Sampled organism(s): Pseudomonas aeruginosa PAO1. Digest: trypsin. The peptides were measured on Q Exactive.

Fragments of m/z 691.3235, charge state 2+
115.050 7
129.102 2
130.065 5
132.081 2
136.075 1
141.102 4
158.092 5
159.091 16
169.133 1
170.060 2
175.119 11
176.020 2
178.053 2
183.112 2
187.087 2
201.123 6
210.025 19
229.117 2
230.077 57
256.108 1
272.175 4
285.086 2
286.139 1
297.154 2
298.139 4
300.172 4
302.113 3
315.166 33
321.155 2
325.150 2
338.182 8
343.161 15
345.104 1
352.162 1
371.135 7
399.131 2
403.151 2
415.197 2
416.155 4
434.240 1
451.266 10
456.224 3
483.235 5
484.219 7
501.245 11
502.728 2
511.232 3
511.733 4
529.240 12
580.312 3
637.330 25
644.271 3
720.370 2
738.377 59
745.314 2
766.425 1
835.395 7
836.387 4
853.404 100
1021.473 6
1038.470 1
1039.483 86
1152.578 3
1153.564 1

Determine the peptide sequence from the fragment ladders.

The precursor is at m/z 691.3235, its charge is 2+, and its neutral mass is 1380.632 Da.

Here is the y series, read from the C-terminus and starting from water plus a proton (19.018):
y1 175.119: +156.101 = R
y2 338.182: +163.063 = Y
y3 451.266: +113.084 = L/I
y4 580.312: +129.046 = E
y5 637.330: +57.018 = G
y6 738.377: +101.047 = T
y7 853.404: +115.027 = D
y8 1039.483: +186.079 = W
y9 1152.578: +113.095 = L/I
The whole peptide (MH+) lies 229.06 above the last y ion, matching possibly D + N (order not shown)

b series, N-terminal end first, starting from the mass of a proton (1.007):
b? 115.050: +114.043 = maybe N, or G + G
b? 230.077: +115.027 = D
b? 343.161: +113.084 = L/I
b? 529.240: +186.079 = W
b? 644.271: +115.031 = D
b? 745.314: +101.043 = T

So far the sequence reads (114.043 Da)DLWDTGELYR, with masses in place of the unread parts. L is written for L/I.

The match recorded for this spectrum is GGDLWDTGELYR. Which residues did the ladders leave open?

114.043 = GG (calculated 114.043)
Total: 1380.631 Da calculated, 1380.632 Da from the precursor.

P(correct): 99%
Matched peaks:
ion	m/z
b2	115.050
Imm-Y	136.075
y1-NH3	158.092
Imm-W	159.091
y1	175.119
internal DL-CO	201.123
internal DL	229.117
b3	230.077
internal LW-CO	272.175
internal GDL	286.139
internal LW	300.172
internal WD	302.113
a4	315.166
y2-NH3	321.155
b4-H2O	325.150
y2	338.182
b4	343.161
internal DLW	415.197
y3-NH3	434.240
y3	451.266
a5	501.245
b5-H2O	511.232
y8-NH3²⁺	511.733
b5	529.240
y4	580.312
y5	637.330
b6	644.271
y6-H2O	720.370
y6	738.377
b7	745.314
y7-H2O	835.395
y7	853.404
y8-H2O	1021.473
y8	1039.483
y9	1152.578